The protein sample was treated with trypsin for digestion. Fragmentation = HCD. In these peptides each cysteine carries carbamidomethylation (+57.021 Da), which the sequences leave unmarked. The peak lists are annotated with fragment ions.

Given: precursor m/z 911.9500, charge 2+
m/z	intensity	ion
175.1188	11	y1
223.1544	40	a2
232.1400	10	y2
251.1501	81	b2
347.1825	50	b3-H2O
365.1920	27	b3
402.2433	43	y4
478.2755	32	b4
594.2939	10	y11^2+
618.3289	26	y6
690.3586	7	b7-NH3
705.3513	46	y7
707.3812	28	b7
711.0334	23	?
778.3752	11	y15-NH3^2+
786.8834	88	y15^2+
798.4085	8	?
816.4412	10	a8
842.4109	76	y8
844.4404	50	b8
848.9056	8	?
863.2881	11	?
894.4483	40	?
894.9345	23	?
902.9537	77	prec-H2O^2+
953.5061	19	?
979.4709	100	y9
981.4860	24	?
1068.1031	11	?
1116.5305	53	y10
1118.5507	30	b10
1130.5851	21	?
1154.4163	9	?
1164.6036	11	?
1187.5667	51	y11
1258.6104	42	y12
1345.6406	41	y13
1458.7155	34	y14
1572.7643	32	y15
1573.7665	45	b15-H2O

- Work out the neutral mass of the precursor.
  Using (m/z − 1.00728) × 2, the mass is 1821.885 Da.

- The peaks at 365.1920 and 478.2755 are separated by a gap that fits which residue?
  That is a gap of 113.0835, so it matches leucine or isoleucine (L/I) (residue mass 113.0841).

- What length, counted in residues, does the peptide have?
  17 residues long.

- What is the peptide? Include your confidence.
  HLNLSAAHHHSSEGLGR - 0.99

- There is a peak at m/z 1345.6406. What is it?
  The peak at m/z 1345.6406 is the ion y13, which here means the last 13 residues (SAAHHHSSEGLGR), charge 1+.

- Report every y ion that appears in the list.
  y1, y2, y4, y6, y7, y8, y9, y10, y11, y12, y13, y14 and y15.